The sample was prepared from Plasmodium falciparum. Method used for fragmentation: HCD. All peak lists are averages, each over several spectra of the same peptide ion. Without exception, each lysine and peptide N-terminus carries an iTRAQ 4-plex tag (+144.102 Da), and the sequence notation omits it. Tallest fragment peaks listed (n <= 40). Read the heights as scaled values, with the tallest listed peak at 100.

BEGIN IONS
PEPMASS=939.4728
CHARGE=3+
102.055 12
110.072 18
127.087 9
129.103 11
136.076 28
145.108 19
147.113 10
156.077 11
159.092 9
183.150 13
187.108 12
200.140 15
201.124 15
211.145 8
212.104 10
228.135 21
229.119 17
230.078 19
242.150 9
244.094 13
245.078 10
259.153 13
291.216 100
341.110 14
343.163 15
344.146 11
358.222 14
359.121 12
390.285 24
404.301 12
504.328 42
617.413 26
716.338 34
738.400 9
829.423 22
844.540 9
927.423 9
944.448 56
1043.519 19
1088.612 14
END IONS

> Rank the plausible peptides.
NVEDNLDVEDNLDVEDNLINVK
Confidence in the match: 0.99

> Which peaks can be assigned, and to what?
291.22: y1, 944.45: b7, 504.33: y3, 716.34: b5, 617.41: y4, 390.29: y2, 829.42: b6, 228.14: internal-NL, 145.11: whole tag, 230.08: internal-DN, 1043.52: b8, 229.12: internal-VE, 201.12: internal-VE-CO, 343.16: internal-DNL, 200.14: internal-NL-CO, 358.22: b2, 1088.61: y8, 341.11: internal-EDN-H2O, 259.15: b1, 102.06: imm E, 359.12: internal-EDN, 344.15: internal-VED, 245.08: internal-ED, 844.54: y6, 927.42: b7-NH3

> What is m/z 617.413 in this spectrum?
The peak at m/z 617.413 belongs to y4, i.e. the last 4 residues (INVK), charge 1+.

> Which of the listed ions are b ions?
b1, b2, b5, b6, b7 and b8.

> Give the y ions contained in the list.
y1, y2, y3, y4, y6 and y8.